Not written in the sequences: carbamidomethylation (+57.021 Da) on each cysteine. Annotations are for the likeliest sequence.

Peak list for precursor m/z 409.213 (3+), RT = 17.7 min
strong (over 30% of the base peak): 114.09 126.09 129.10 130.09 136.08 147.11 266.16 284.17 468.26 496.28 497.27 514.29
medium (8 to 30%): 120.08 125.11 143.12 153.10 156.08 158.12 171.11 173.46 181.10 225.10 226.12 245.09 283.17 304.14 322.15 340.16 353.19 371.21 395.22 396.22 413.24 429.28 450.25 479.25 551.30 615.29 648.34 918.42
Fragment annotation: 147.11: y1 +K, 284.17: y2 +H, 371.21: y3 +S, 468.26: y4 +P, 615.29: y5 +M(ox), 171.11: b1 +(ac)-K, 413.24: b3 +LE, 514.29: b4 +T, 129.10: y1-H2O, 130.09: y1-NH3, 266.16: y2-H2O, 353.19: y3-H2O, 450.25: y4-H2O, 226.12: y4-NH3²⁺, 551.30: y5-CH4SO, 395.22: b3-H2O, 396.22: b3-NH3, 496.28: b4-H2O, 497.27: b4-NH3, 143.12: a1, 225.10: int(SH), 245.09: int(PM(ox)), 304.14: int(PSH-H2O), 322.15: int(PSH)
Ranking:
1. (ac)-KLETPM(ox)PSHK	90%
Mods: acetylation on the N-terminus and oxidation on M6; Elemental formula: C53H88N14O17S; Calculated monoisotopic mass: 1224.6173 Da; Matched intensity: 68%; Backbone bonds with an ion: 8 of 9; Protein: Acetate kinase (ackA, Q8RED7); Protein positions: 53-62; Species: Fusobacterium nucleatum

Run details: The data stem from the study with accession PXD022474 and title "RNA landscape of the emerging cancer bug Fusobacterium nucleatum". Derived from Fusobacterium nucleatum subsp. nucleatum ATCC 23726. The sample: strain: ATCC 23726. Proteins were digested with trypsin. The spectra come from Orbitrap Fusion, and fragmentation was by HCD.